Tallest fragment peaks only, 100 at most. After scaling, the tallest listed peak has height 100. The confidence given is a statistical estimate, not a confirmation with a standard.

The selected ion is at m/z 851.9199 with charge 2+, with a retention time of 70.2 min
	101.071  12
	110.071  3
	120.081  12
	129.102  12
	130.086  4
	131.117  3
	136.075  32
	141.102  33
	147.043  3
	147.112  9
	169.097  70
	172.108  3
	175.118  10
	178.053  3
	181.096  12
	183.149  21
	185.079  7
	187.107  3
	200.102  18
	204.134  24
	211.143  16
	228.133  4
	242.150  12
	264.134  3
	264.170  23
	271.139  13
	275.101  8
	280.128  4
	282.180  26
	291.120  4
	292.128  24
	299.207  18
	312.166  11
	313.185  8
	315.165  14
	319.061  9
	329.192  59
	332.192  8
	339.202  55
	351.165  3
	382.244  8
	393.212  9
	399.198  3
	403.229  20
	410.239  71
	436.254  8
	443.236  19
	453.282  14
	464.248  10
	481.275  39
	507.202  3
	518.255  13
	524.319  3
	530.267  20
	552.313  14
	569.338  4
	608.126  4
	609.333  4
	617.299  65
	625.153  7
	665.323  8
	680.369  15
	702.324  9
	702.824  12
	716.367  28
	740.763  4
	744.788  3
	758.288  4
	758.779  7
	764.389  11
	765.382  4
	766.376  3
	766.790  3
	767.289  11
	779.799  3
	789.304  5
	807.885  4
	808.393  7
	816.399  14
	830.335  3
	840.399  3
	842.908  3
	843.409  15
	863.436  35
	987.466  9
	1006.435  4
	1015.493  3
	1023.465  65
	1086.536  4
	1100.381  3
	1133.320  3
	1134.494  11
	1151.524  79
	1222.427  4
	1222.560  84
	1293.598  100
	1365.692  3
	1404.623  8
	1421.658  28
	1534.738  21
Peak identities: y1+ +R at 175.118, y3+ +PG at 329.192, y4+ +N at 443.236, y5+ +S at 530.267, y6+ +S at 617.299, y7+ +V at 716.367, y8+ +F at 863.436, y9+ +C(cam) at 1023.465, y10+ +Q at 1151.524, y11+ +A at 1222.560, y12+ +A at 1293.598, y13+ +Q at 1421.658, y14+ +L at 1534.738, y15++ +P at 816.399, b2+ +AP at 169.097, b3+ +L at 282.180, b4+ +Q at 410.239, b5+ +A at 481.275, b6+ +A at 552.313, b7+ +Q at 680.369, b8+ +C(cam) at 840.399, b9+ +F at 987.466, b10+ +V at 1086.536, y3-NH3+ at 312.166, y9-NH3+ at 1006.435, y10-NH3+ at 1134.494, y13-NH3+ at 1404.623, y13-H2O++ at 702.324, y13-NH3++ at 702.824, y15-NH3++ at 807.885, b3-H2O+ at 264.170, b4-NH3+ at 393.212, b5-NH3+ at 464.248, a2+ at 141.102, a4+ at 382.244, a5+ at 453.282, a6+ at 524.319, parent-H2O++ at 842.908, parent-NH3++ at 843.409, internal QA-CO at 172.108, internal PL-CO at 183.149, internal VS at 187.107, internal QA at 200.102, internal PL at 211.143, internal LQ at 242.150, internal QAA at 271.139, internal LQA at 313.185, internal PLQ at 339.202, internal QAAQ at 399.198, internal AQC(cam)F at 507.202, internal PLQAAQ at 609.333, immonium Q at 101.071, immonium F at 120.081, y15-NH3++ 13C at 808.393
First choice: APLQAAQC(cam)FVSSNPGR
Probability: 99%
Modified residues: carbamidomethylation on C8 | Monoisotopic mass: 1701.8257 Da | Bonds covered: 14 of 15 | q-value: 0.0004 | Order not fixed by the main ion series: P14-G15

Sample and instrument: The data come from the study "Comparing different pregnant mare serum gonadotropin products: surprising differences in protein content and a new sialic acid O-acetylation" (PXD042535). Species: Equus caballus. Experimental condition: material: pregnant mare serum gonadotropin product; product: company D. The peptides result from digestion with trypsin. Instrument of acquisition: Q Exactive.